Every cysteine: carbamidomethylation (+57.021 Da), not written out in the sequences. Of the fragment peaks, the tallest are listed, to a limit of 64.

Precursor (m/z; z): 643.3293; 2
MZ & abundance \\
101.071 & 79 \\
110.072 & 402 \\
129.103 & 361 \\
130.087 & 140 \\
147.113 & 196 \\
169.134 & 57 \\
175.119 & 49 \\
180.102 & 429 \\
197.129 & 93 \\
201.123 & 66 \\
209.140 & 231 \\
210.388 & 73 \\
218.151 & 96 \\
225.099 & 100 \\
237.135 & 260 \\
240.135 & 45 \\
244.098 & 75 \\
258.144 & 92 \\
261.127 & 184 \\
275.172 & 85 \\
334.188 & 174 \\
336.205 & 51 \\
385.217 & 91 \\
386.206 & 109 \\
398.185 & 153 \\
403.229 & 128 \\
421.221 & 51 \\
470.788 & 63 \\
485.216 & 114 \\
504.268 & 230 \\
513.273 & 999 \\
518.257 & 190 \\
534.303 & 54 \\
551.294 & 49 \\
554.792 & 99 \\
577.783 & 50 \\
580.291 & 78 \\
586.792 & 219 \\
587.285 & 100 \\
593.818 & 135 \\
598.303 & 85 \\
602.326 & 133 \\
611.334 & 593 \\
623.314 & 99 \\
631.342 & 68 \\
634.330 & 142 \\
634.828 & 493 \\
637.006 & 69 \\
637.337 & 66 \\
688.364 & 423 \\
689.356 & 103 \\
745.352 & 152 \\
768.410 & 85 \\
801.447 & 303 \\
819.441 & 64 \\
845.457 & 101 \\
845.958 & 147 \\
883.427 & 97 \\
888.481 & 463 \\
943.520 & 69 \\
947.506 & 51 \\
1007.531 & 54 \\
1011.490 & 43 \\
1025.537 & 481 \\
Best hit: LM(+15.99)HSLGIDQQK
P(correct): 99%
Mods: oxidation on M2
Molecular formula: C54H92N16O18S
Monoisotopic mass: 1284.6496 Da
Explained intensity: 70%
Protein match: Serine/threonine-protein kinase SIK2 (SIK2, Q9H0K1)
Observed mass: 1284.644 Da
Peaks accounted for: 147.113 (y1) | 275.172 (y2) | 403.229 (y3) | 518.257 (y4) | 631.342 (y5) | 688.364 (y6) | 801.447 (y7) | 888.481 (y8) | 1025.537 (y9) | 513.273 (y9++) | 586.792 (y10++) | 261.127 (b2) | 398.185 (b3) | 485.216 (b4) | 598.303 (b5) | 768.410 (b7) | 883.427 (b8) | 1011.490 (b9) | 129.103 (y1-H2O) | 130.087 (y1-NH3) | 258.144 (y2-NH3) | 385.217 (y3-H2O) | 386.206 (y3-NH3) | 1007.531 (y9-H2O) | 504.268 (y9-H2O++) | 554.792 (y10-CH4SO++) | 577.783 (y10-H2O++) | 197.129 (b2-CH4SO) | 334.188 (b3-CH4SO) | 421.221 (b4-CH4SO) | 534.303 (b5-CH4SO) | 580.291 (b5-H2O) | 819.441 (b8-CH4SO) | 611.334 (precursor-CH4SO++) | 634.330 (precursor-H2O++) | 201.123 (int(SL)) | 225.099 (int(HS)) | 101.071 (immonium Q) | 110.072 (immonium H)

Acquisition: The sample was prepared from Homo sapiens. The sample: material: cultured breast cancer cells. Protein digestion was performed with trypsin. The peptide ions were fragmented by HCD.